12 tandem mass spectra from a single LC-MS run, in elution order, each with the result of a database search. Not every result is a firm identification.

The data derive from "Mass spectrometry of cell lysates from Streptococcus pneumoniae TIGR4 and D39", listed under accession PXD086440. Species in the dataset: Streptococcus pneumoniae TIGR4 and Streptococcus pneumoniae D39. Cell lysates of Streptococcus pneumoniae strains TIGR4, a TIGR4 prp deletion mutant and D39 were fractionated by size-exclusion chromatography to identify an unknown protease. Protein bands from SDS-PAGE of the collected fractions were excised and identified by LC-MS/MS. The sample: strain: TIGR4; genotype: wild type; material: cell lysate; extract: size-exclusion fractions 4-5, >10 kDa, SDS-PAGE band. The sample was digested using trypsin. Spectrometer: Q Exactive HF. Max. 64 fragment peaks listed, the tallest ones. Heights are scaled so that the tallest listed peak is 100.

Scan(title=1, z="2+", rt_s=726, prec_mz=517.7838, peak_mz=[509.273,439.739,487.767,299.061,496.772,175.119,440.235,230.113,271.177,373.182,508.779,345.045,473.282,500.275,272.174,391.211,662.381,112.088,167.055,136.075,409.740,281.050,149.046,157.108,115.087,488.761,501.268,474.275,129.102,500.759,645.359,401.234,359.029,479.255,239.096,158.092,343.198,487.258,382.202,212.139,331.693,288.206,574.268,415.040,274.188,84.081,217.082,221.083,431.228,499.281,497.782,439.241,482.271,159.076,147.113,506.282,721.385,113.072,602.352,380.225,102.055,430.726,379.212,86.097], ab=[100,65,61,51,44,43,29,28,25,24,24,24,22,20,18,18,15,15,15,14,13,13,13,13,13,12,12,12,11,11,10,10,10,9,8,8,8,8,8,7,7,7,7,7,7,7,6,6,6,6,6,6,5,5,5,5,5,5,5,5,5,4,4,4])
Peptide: SERPHRPR 50%; alternatively other 50%
What each peak is:
* 102.055 = imm(E)
* 112.088 = imm(R-NH3)
* 157.108 = y1-H2O
* 158.092 = y1-NH3
* 175.119 = y1
* 217.082 = b2
* 272.174 = y2
* 331.693 = y5(2+)
* 373.182 = b3
* 382.202 = b6(2+)
* 401.234 = y6-NH3(2+)
* 409.740 = y6(2+)
* 430.726 = b7(2+)
* 474.275 = y7(2+)
* 508.779 = parent-H2O(2+)
* 509.273 = parent-NH3(2+)
* 645.359 = y5-NH3
* 662.381 = y5

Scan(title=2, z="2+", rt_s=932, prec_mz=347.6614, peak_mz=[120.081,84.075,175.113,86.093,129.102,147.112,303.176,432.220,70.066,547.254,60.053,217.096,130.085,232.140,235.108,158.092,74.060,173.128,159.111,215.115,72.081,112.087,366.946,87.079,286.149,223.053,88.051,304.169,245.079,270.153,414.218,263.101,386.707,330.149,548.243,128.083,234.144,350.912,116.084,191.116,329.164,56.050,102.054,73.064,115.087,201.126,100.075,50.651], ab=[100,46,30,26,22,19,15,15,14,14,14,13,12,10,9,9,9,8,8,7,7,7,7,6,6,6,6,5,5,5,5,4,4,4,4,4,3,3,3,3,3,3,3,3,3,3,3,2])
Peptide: no confident match

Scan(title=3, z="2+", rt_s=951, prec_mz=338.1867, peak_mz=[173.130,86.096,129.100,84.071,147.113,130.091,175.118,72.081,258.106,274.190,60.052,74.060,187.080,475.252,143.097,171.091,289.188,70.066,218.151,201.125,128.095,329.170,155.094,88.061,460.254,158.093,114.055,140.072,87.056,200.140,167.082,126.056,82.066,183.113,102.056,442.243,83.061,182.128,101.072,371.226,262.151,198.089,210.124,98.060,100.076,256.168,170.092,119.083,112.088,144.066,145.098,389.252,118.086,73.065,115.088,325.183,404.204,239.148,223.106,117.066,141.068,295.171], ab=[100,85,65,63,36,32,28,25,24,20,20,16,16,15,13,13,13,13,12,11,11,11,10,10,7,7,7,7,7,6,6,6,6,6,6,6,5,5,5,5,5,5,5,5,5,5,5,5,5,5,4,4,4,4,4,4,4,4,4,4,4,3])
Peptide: SIADAAK 55%; alternatively other 45%
What each peak is:
* 86.096 = imm(L/I)
* 147.113 = y1
* 173.130 = a2
* 183.113 = b2-H2O
* 200.140 = y2-H2O
* 201.125 = b2
* 218.151 = y2
* 289.188 = y3
* 475.252 = y5

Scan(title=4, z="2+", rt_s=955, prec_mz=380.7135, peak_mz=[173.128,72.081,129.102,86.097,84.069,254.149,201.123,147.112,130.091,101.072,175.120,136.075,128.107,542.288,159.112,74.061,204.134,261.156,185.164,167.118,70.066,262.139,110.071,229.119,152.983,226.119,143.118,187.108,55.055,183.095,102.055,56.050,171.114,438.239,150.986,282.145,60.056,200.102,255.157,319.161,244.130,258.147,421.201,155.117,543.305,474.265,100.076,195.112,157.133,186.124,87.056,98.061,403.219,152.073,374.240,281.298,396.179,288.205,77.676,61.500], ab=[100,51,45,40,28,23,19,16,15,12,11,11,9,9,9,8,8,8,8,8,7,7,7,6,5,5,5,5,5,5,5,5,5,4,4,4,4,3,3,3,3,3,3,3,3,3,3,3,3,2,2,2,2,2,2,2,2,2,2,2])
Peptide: SLADIGGK 75%; alternatively other 25%
What each peak is:
* 86.097 = imm(L/I)
* 129.102 = y1-H2O
* 147.112 = y1
* 173.128 = a2
* 186.124 = y2-H2O
* 187.108 = y2-NH3
* 201.123 = b2
* 204.134 = y2
* 244.130 = y3-NH3
* 254.149 = b3-H2O
* 261.156 = y3
* 374.240 = y4
* 542.288 = y6-H2O

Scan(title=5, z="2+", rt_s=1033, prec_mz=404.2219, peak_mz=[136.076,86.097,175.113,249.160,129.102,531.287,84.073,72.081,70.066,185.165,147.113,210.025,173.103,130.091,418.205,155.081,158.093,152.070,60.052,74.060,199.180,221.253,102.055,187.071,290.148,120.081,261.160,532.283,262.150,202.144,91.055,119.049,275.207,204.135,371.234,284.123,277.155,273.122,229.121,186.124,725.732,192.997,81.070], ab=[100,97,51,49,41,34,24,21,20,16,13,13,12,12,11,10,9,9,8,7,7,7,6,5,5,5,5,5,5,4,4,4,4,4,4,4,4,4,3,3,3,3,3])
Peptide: unassigned

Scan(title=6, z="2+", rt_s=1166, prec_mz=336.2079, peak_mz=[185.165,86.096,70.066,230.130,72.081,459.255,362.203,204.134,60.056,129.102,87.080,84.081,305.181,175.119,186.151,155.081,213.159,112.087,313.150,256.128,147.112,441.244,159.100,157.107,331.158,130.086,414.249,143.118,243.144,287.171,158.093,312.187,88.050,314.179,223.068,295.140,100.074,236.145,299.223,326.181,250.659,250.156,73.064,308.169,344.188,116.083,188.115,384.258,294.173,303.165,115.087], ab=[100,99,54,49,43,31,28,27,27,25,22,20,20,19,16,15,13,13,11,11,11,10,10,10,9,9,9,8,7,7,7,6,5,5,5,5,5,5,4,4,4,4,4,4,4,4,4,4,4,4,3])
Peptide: LVPGTGK 80%; alternatively other 20%
What each peak is:
* 70.066 = imm(P)
* 72.081 = imm(V)
* 84.081 = imm(K-NH3)
* 86.096 = imm(L/I)
* 129.102 = y1-H2O
* 130.086 = y1-NH3
* 147.112 = y1
* 155.081 = internal PG
* 185.165 = a2
* 204.134 = y2
* 213.159 = b2
* 230.130 = y5(2+)
* 256.128 = internal PGT
* 287.171 = y3-H2O
* 305.181 = y3
* 313.150 = internal PGTG
* 344.188 = y4-H2O
* 362.203 = y4
* 441.244 = y5-H2O
* 459.255 = y5

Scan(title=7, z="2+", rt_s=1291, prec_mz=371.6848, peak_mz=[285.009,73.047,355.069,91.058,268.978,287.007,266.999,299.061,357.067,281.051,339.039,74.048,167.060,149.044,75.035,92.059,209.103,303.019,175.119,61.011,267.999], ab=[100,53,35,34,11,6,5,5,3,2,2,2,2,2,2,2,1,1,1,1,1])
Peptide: unknown

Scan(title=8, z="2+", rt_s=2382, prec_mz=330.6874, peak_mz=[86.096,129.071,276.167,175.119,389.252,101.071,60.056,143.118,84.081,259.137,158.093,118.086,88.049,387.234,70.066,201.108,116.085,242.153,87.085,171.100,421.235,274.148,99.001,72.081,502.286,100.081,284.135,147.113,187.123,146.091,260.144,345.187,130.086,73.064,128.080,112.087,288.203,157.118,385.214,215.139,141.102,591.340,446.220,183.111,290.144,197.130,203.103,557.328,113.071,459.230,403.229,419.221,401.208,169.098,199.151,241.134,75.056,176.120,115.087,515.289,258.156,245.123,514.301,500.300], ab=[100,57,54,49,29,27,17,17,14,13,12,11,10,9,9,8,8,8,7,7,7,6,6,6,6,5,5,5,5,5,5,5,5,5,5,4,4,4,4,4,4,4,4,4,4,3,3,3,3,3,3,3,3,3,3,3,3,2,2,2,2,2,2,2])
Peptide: not identified

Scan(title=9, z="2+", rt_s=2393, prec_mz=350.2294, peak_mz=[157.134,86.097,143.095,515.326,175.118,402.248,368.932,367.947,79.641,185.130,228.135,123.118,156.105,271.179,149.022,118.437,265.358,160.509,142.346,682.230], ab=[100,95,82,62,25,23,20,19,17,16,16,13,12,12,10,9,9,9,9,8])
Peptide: AILGIGR 45%; alternatively other 55%
What each peak is:
* 86.097 = imm(L/I)
* 157.134 = a2
* 175.118 = y1
* 185.130 = b2
* 228.135 = internal GIG
* 402.248 = y4
* 515.326 = y5

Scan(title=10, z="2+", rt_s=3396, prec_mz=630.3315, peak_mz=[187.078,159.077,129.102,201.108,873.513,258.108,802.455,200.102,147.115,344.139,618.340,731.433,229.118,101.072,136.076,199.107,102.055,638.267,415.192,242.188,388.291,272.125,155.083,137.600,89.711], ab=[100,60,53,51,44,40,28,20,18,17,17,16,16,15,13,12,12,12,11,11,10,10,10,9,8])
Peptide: none found

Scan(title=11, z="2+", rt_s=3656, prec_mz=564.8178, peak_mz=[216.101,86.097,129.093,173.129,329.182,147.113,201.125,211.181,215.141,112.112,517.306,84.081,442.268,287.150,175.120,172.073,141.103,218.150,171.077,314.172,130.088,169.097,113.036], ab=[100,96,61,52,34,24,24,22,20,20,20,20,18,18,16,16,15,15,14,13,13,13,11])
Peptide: unknown

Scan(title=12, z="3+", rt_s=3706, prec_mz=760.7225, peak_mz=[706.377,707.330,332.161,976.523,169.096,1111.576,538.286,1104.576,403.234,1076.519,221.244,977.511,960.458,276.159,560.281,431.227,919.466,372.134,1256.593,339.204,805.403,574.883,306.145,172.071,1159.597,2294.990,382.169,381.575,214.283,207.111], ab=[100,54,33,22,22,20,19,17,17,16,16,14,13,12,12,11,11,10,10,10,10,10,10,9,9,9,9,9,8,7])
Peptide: not identified